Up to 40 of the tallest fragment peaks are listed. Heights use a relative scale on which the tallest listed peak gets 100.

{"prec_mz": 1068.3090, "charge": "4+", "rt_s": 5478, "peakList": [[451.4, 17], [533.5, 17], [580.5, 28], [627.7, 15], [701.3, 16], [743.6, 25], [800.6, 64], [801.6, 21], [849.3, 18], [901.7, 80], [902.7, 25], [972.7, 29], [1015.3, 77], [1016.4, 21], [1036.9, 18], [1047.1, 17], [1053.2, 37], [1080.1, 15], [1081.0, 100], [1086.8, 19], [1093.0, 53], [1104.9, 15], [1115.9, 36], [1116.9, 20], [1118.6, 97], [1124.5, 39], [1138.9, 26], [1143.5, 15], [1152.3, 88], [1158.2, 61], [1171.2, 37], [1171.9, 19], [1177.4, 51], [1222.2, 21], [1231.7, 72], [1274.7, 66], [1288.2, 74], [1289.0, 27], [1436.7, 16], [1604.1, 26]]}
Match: (+304.21)-LEHDVNIQFPDK(+304.21)DDGNQPQDQITITGYEK(+304.21)
ID confidence: very strong
PTMs: a TMTpro tag on the N-terminus, a TMTpro tag on K12 and a TMTpro tag on K29
Calculated monoisotopic mass: 4269.2011 Da
Mass error: +1.3 ppm
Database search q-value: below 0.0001
Identified fragments:
y1: 451.4
y2: 580.5
b8^2: 627.7
b9^2: 701.3
y3: 743.6
y4: 800.6
y4 M+1: 801.6
y12^2: 849.3
y5: 901.7
y5 M+1: 902.7
b21^3: 1015.3
b13^2: 1081.0
y17-H2O^2: 1104.9
y7: 1115.9
y7 M+1: 1116.9

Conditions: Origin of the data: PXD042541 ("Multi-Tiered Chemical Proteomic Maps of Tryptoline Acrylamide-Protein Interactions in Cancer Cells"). Sample: Homo sapiens. Conditions of this sample: strain: Ramos; material: cells. enzyme=trypsin. Fragmentation by CID. The fragment scans are low resolution (about ±0.5 m/z).